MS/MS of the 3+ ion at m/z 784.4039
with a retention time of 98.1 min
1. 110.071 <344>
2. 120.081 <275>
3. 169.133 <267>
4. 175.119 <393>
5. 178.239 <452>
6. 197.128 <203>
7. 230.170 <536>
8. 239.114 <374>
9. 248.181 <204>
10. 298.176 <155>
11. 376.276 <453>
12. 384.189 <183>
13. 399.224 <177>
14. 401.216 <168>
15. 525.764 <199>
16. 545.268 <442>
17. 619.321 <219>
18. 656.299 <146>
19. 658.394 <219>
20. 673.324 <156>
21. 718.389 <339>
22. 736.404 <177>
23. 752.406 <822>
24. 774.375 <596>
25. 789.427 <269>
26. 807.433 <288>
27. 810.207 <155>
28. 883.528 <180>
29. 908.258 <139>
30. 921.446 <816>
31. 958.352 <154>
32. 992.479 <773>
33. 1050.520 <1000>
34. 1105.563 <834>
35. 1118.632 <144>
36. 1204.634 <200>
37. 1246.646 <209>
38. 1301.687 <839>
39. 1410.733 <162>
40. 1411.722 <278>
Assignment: HTPSLTVANEPVLAFTQGSPER, probability 0.99
PTMs: none | Chemical formula: C103H163N29O34 | Calculated mass: 2350.1917 Da | Protein: Multifunctional fusion protein (ALDH4A1, A0ABI7YPM2) | Protein's organism: Felis catus | Measured neutral mass: 2350.190 Da
Peaks accounted for:
1. 110.071 <344> = Imm-H
2. 120.081 <275> = Imm-F
3. 169.133 <267> = internal-PV-CO
4. 175.119 <393> = y1
5. 178.239 <452> = n/a
6. 197.128 <203> = internal-PV
7. 230.170 <536> = n/a
8. 239.114 <374> = b2
9. 248.181 <204> = n/a
10. 298.176 <155> = internal-PSL
11. 376.276 <453> = n/a
12. 384.189 <183> = y3-NH3
13. 399.224 <177> = internal-TPSL
14. 401.216 <168> = y3
15. 525.764 <199> = b10 2+
16. 545.268 <442> = y5
17. 619.321 <219> = b6-H2O
18. 656.299 <146> = y6-NH3
19. 658.394 <219> = n/a
20. 673.324 <156> = y6
21. 718.389 <339> = b7-H2O
22. 736.404 <177> = b7
23. 752.406 <822> = n/a
24. 774.375 <596> = y7
25. 789.427 <269> = b15 2+
26. 807.433 <288> = b8
27. 810.207 <155> = n/a
28. 883.528 <180> = n/a
29. 908.258 <139> = n/a
30. 921.446 <816> = y8
31. 958.352 <154> = n/a
32. 992.479 <773> = y9
33. 1050.520 <1000> = b10
34. 1105.563 <834> = y10
35. 1118.632 <144> = n/a
36. 1204.634 <200> = y11
37. 1246.646 <209> = b12
38. 1301.687 <839> = y12
39. 1410.733 <162> = n/a
40. 1411.722 <278> = n/a

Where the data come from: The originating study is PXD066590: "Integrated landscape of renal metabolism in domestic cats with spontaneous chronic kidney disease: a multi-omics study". The sample was taken from Felis catus. Recorded for this sample: material: kidney medulla. The protein sample was treated with trypsin for digestion. Instrument of acquisition: Orbitrap Fusion Lumos.